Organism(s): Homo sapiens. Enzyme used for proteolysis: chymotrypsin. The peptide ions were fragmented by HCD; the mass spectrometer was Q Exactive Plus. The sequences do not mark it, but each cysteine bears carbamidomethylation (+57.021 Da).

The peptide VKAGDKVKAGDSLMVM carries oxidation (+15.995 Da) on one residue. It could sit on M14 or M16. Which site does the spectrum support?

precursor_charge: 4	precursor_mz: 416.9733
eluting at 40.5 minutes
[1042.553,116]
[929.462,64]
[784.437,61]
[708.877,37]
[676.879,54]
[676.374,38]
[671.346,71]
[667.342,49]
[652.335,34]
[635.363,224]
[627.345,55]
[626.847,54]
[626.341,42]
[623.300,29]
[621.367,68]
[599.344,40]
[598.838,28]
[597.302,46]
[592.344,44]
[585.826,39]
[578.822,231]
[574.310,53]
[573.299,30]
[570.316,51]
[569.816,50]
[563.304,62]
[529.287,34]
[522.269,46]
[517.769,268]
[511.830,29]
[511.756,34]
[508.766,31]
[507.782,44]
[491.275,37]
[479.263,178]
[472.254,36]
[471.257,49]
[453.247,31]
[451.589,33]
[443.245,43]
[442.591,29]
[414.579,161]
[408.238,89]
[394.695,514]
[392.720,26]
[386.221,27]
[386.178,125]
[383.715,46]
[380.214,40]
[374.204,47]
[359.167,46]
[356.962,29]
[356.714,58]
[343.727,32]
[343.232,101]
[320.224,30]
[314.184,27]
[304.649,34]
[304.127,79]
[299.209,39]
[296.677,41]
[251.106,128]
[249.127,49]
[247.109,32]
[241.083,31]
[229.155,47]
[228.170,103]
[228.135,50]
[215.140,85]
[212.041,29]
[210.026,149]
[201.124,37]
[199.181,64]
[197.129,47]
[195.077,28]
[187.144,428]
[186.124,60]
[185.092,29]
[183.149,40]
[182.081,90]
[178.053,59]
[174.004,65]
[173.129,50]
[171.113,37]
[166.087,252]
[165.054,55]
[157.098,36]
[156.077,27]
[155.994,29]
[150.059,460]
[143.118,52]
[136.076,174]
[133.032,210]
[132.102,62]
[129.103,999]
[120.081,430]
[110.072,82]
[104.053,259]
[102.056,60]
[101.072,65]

When tested against y1 at 150.059, y2 at 249.127 and b14(2+) at 708.877, the placement at M14 holds and the placement at M16 does not. VKAGDKVKAGDSLM(ox)VM, modified at M14.

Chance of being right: 99%
What each peak is: 104.053 = imm M; 150.059 = y1; 228.170 = b2; 249.127 = y2; 299.209 = b3; 386.221 = b12(3+); 453.247 = b5-H2O; 471.257 = b5; 569.816 = b12-H2O(2+); 570.316 = b12-H2O(2+) iso1; 578.822 = b12(2+); 599.344 = b6; 626.847 = b13-NH3(2+); 627.345 = b13-NH3(2+) iso1; 635.363 = b13(2+); 708.877 = b14(2+)